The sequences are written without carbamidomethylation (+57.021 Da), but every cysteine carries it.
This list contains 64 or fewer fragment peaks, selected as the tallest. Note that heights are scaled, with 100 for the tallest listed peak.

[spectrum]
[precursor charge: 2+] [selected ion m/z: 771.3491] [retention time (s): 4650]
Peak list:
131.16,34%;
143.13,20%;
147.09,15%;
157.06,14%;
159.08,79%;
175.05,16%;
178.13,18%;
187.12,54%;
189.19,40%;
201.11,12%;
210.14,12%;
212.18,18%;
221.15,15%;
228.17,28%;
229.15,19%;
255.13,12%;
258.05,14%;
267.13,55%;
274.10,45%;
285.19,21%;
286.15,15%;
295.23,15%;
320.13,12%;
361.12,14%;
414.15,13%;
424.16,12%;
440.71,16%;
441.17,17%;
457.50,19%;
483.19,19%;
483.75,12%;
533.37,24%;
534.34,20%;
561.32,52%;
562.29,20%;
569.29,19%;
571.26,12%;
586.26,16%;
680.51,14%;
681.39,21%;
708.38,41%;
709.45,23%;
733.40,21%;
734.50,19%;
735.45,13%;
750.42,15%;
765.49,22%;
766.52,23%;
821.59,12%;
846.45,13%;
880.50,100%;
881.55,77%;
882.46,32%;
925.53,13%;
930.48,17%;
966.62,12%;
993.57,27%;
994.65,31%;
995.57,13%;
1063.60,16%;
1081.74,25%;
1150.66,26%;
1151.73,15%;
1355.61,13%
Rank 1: FFEHFGDLSSADAV (99%)
Modified residues: none; Elemental formula: C71H96N16O23; Error: +0.1 ppm; Explained intensity: 28%; Cleavages seen: 8 of 13; Specificity: one end was not made by the enzyme; Stretches of unproven order: S9-D12, A13-V14
Matched peaks:
  189.19 y2
  267.13 a2
  295.23 b2
  424.16 b3
  533.37 a4
  561.32 b4
  562.29 b4 iso1
  708.38 b5
  709.45 b5 iso1
  765.49 b6
  880.50 b7
  993.57 b8

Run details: The digestion used trypsin. Fragmented using HCD. MS2 resolution: low (0.5 m/z tolerance).